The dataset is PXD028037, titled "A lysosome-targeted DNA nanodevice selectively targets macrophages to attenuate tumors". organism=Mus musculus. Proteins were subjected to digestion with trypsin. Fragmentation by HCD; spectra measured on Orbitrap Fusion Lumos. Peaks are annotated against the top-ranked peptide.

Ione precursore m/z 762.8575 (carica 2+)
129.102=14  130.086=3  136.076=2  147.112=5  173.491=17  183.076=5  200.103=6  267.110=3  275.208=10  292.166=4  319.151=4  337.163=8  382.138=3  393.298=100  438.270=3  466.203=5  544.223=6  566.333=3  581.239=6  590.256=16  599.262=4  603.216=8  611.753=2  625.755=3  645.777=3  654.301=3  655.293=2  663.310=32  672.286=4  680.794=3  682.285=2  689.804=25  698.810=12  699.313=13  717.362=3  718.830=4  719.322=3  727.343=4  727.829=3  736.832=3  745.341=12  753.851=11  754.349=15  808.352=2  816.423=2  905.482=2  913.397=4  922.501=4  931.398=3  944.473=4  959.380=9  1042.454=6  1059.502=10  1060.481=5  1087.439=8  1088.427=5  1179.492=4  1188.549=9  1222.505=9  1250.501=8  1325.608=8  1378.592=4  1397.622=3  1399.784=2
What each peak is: 147.112: y1, 275.208: y2, 438.270: y3, 566.333: y4, 717.362: y5, 816.423: y6, 944.473: y7, 1059.502: y8, 1188.549: y9, 1325.608: y10, 663.310: y10^2, 727.343: y11^2, 200.103: b2, 337.163: b3, 466.203: b4, 808.352: b7, 959.380: b8, 1087.439: b9, 544.223: b9^2, 1250.501: b10, 625.755: b10^2, 1378.592: b11, 689.804: b11^2, 129.102: y1-18, 130.086: y1-17, 654.301: y10-18^2, 718.830: y11-17^2, 183.076: b2-17, 319.151: b3-18, 680.794: b11-18^2, 1222.505: a10, 753.851: p-18^2, 754.349: p-17^2, 267.110: internal HE, 292.166: internal YK, 382.138: internal HED, 136.076: immonium Y
Rank 1: AQHEDQVEQYKK with a sodium ion in place of a proton (+21.982 Da); the site is not settled (0.90)
Source protein: Prelamin-A/C (Lmna, P48678) | Location: 250-261 | Protein's organism: Mus musculus | Measured neutral mass: 1523.700 Da